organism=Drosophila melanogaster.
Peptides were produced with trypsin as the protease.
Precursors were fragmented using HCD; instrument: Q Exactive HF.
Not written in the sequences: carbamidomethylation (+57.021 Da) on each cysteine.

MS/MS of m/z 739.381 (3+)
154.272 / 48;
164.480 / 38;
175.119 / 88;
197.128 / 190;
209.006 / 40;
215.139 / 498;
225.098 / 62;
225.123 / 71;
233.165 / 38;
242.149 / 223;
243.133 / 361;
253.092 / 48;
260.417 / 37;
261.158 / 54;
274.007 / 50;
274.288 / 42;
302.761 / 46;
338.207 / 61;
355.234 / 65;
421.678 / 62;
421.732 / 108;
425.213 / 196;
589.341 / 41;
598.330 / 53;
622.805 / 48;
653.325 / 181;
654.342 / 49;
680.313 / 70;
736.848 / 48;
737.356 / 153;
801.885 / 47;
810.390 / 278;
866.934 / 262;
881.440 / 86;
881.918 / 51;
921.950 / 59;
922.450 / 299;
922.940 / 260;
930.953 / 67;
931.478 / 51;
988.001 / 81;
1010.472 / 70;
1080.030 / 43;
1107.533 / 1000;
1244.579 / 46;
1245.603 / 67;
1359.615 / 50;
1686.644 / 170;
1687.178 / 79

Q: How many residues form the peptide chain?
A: The peptide has 18 residues.

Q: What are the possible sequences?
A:
1. ELIQLFLDHPELDIDSYR | confident, 99%

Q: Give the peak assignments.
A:
y1	175.119
y3	425.213
y5	653.325
y7	881.440
y8	1010.472
y9	1107.533
y10	1244.579
y10^2+	622.805
y11	1359.615
y11^2+	680.313
y12^2+	736.848
y13^2+	810.390
y14^2+	866.934
y15^2+	930.953
b2	243.133
y13-17^2+	801.885
y15-18^2+	921.950
y15-17^2+	922.450
b2-18	225.123
b3-18	338.207
b16-17^2+	931.478
a2	215.139
int(DH-28)	225.098
int(LF-28)	233.165
int(IQ)	242.149
int(DH)	253.092
int(LF)	261.158
int(LIQ)	355.234

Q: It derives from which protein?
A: Transient receptor potential cation channel protein painless (pain, Q9W0Y6), residues 174 to 191.